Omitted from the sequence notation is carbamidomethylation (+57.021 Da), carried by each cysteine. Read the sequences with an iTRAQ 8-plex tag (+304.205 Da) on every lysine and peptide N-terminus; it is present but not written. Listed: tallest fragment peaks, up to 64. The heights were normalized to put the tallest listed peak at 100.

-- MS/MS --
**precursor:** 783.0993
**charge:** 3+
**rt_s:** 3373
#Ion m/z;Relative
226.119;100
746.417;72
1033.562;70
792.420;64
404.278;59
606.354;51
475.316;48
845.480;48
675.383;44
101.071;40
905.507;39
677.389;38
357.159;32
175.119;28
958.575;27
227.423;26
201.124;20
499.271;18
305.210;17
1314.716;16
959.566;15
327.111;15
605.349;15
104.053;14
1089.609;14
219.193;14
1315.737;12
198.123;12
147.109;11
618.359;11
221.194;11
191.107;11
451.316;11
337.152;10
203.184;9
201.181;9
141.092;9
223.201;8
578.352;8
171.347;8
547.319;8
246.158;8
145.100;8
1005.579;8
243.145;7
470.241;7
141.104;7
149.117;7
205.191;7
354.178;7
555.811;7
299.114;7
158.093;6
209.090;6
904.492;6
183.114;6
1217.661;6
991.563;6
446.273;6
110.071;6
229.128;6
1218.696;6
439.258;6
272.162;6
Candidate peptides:
* VAMAN[+0.9840]IQPQMLVAGATSIAR - 99%
Elemental formula: C94[13C]7H175N28[15N]O30S2
Calculated monoisotopic mass: 2346.2706 Da
Mass error: +2.3 ppm
Share of listed intensity explained: 75%
Cleavages seen: 18 of 19
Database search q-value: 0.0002
Observed mass: 2346.276 Da
Matched peaks: 226.119 internal-QP | 746.417 y8 | 1033.562 b7 | 792.420 b5 | 404.278 b1 | 606.354 b3 | 475.316 b2 | 845.480 y9 | 675.383 y7 | 101.071 Q immonium | 905.507 b6 | 677.389 b4 | 357.159 internal-PQM | 175.119 y1 | 958.575 y10 | 201.124 internal-SI | 305.210 cleaved tag | 1314.716 y13 | 104.053 M immonium | 1089.609 y11 | 198.123 internal-QP-CO | 618.359 y6 | 547.319 y5 | 246.158 y2 | 470.241 internal-PQML | 354.178 internal-QPQ | 158.093 y1-NH3 | 183.114 internal-SI-H2O | 1217.661 y12 | 446.273 y4 | 229.128 y2-NH3 | 272.162 internal-SIA

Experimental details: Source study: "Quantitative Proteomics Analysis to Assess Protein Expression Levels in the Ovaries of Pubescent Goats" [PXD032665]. The sample originates from Capra hircus. Conditions of this sample: strain: Anhui white goat; material: ovary; itraq mix: prepubertal and pubertal ovaries. The sample was digested using trypsin. The experiment used Q Exactive HF as its mass spectrometer.